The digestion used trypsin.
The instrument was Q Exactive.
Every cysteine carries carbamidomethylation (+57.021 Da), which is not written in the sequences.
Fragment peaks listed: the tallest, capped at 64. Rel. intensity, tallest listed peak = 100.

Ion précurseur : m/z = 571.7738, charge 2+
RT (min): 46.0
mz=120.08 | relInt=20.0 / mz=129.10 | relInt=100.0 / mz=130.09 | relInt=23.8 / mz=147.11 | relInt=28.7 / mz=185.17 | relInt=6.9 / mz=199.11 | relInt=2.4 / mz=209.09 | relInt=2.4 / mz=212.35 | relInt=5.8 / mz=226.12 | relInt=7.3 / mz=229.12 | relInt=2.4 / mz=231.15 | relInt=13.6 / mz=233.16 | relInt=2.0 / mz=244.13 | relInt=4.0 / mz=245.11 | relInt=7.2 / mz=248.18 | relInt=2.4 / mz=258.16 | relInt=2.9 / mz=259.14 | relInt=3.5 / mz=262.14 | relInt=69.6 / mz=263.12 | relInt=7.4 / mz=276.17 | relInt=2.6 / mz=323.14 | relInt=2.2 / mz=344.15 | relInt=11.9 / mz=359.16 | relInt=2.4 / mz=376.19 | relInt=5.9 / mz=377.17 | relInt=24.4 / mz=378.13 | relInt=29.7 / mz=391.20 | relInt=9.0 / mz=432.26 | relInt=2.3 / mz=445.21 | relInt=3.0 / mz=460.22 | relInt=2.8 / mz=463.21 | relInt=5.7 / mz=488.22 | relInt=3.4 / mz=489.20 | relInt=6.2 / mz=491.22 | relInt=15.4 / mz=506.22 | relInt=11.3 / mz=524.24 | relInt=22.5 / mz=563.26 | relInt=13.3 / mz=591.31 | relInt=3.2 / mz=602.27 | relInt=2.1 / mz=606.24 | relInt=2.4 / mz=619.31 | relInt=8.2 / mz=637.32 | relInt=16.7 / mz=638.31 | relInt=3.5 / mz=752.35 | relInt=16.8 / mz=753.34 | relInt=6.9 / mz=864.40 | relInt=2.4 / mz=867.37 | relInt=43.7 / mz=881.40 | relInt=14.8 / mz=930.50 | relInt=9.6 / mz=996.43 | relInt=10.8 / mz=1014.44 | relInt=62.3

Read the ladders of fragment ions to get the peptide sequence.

Precursor m/z 571.7738 at 2+ works out to 1141.533 Da neutral mass.

We read the y series from the C-terminus, starting from water plus a proton (19.018):
y1 147.11: +128.09 = K
y2 262.14: +115.03 = D
y3 377.17: +115.03 = D
y4 524.24: +147.07 = F
y5 637.32: +113.08 = L/I
y6 752.35: +115.03 = D
y7 867.37: +115.02 = D
y8 1014.44: +147.07 = F
Subtracting the last y ion from MH+: 128.10 = K

b ladder from the N-terminus, baseline proton = 1.007:
b2 276.17: +275.16 = possibly F + K
b3 391.20: +115.03 = D
b4 506.22: +115.02 = D
b5 619.31: +113.09 = L/I
b7 881.40: +262.09 = possibly D + F, or M + M
b8 996.43: +115.03 = D
Going from the last b ion to the whole peptide (MH+ minus water): 128.10 = K

We match the spectrum to KFDDLFDDK, calculated mass 1141.529 Da. The steps do not tell L from I, so the letters chosen there are not shown by the ladders.

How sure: confident, 99%
Peak identities: 120.08 is Imm-F | 129.10 is y1-H2O | 147.11 is y1 | 229.12 is internal-DL | 244.13 is y2-H2O | 245.11 is y2-NH3 | 248.18 is a2 | 258.16 is b2-H2O | 259.14 is b2-NH3 | 262.14 is y2 | 276.17 is b2 | 344.15 is internal-DDL | 359.16 is y3-H2O | 376.19 is internal-DLF | 377.17 is y3 | 391.20 is b3 | 488.22 is b4-H2O | 489.20 is b4-NH3 | 491.22 is internal-FDDL | 506.22 is b4 | 524.24 is y4 | 563.26 is prec-NH3 2+ | 591.31 is a5 | 602.27 is b5-NH3 | 619.31 is b5 | 637.32 is y5 | 752.35 is y6 | 867.37 is y7 | 881.40 is b7 | 996.43 is b8 | 1014.44 is y8